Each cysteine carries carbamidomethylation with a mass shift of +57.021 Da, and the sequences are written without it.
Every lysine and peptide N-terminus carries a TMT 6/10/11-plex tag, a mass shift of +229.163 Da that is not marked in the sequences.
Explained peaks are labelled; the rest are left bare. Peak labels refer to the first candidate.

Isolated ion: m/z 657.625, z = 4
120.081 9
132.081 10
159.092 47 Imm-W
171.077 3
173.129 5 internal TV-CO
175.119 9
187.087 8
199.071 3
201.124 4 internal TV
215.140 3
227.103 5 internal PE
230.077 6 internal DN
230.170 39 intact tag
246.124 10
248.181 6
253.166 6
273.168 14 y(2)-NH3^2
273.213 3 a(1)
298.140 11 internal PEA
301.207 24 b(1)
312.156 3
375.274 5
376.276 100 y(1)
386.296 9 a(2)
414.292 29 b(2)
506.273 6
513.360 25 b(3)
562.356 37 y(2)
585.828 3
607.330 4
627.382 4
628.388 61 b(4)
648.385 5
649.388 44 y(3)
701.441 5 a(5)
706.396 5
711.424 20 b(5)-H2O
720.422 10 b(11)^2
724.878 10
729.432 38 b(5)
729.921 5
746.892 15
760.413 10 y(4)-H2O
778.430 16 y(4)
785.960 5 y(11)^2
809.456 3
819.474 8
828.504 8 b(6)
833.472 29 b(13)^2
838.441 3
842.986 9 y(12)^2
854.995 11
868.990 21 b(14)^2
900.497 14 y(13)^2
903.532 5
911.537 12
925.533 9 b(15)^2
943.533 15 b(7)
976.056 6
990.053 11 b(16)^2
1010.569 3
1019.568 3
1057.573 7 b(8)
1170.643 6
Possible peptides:
1. AIVDTVDNLLRPEALESWK (almost certain)
Modifications: only the fixed ones
Calculated monoisotopic mass: 2626.4736 Da
Intensity explained: 79%
Cleavages seen: 15 of 18
Protein: Adhesion G protein-coupled receptor L2 (ADGRL2, O95490)

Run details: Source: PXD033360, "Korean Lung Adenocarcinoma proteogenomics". Origin (species): Homo sapiens. Conditions of this sample: material: lung tissue; clinical group: never-smoker lung adenocarcinoma without EGFR or ALK alteration; extract: tryptic peptides, high-pH reversed-phase fraction, global proteome; fraction: 12. Proteolysis: trypsin. MS instrument: Q Exactive | fragmentation: HCD.